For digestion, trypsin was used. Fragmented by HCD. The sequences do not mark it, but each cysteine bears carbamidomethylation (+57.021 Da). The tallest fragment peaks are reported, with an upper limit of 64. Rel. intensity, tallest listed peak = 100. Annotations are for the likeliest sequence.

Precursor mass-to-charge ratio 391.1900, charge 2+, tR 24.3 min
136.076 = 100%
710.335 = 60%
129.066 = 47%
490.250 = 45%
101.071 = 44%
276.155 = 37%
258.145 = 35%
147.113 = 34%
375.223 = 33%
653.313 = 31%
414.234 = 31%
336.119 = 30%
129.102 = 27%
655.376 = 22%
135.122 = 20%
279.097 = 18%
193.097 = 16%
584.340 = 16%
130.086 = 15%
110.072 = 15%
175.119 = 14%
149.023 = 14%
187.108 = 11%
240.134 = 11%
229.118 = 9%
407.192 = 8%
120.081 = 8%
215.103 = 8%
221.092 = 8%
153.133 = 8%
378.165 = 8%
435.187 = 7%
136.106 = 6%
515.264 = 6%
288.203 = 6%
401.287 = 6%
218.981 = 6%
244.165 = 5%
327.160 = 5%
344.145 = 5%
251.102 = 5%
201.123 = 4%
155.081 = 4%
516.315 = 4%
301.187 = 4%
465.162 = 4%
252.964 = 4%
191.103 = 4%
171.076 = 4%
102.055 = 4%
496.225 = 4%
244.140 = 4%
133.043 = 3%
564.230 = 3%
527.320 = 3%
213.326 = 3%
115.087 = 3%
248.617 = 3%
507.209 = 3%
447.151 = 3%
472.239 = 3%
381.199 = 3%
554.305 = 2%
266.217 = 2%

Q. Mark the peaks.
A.
ion	m/z
a2	101.071
imm. E	102.055
b2	129.066
y1-H2O	129.102
y1-NH3	130.086
imm. Y	136.076
y1	147.113
internal-DV-CO	187.108
internal-GY-CO	193.097
internal-VE-CO	201.123
internal-DV	215.103
internal-GY	221.092
internal-VE	229.118
internal-YD-CO	251.102
y2-H2O	258.145
y2	276.155
internal-YD	279.097
y5^2	327.160
internal-GYD	336.119
internal-DVE	344.145
y3	375.223
internal-YDV	378.165
internal-GYDV	435.187
y4-H2O	472.239
y4	490.250
internal-YDVE	507.209
y5	653.313
y6	710.335

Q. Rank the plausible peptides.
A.
- AGYDVEK: 99%

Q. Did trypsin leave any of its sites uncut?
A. No.

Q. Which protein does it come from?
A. Histone H1.2 (H1-2, P15864), residues 69 to 75 (shared; other genes: 5).